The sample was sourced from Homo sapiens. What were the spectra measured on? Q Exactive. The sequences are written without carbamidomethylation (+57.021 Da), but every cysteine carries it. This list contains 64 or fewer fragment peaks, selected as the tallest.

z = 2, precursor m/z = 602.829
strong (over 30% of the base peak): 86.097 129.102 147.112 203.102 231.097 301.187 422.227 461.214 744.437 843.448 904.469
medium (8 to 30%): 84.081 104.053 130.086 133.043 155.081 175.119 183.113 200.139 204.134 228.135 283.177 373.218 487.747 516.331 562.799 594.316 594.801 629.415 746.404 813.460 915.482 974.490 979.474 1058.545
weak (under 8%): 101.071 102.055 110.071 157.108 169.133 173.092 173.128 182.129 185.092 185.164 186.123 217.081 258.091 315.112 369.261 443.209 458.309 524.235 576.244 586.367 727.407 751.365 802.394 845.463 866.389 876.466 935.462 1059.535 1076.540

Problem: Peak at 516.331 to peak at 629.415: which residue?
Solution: The gap equals 113.084 and corresponds to leucine or isoleucine (L/I), which has a residue mass of 113.084.

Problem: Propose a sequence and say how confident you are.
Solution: RLVFIDCPGK - firm

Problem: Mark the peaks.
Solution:
744.437,b6+
301.187,y3+
86.097,imm(L/I)
904.469,b7+
461.214,y4+
129.102,y1-H2O+
147.112,y1+
84.081,imm(K-NH3)
133.043,imm(C(cam))
204.134,y2+
629.415,b5+
130.086,y1-NH3+
1058.545,b9+
594.316,prec-NH3++
283.177,y3-H2O+
516.331,b4+
876.466,a7+
369.261,b3+
186.123,y2-H2O+
1059.535,b9+ iso1
443.209,y4-H2O+
315.112,CPG internal
935.462,y8+
576.244,y5+
727.407,b6-NH3+

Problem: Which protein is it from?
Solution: Neurofibromin (NF1, P21359), residues 1705 to 1714.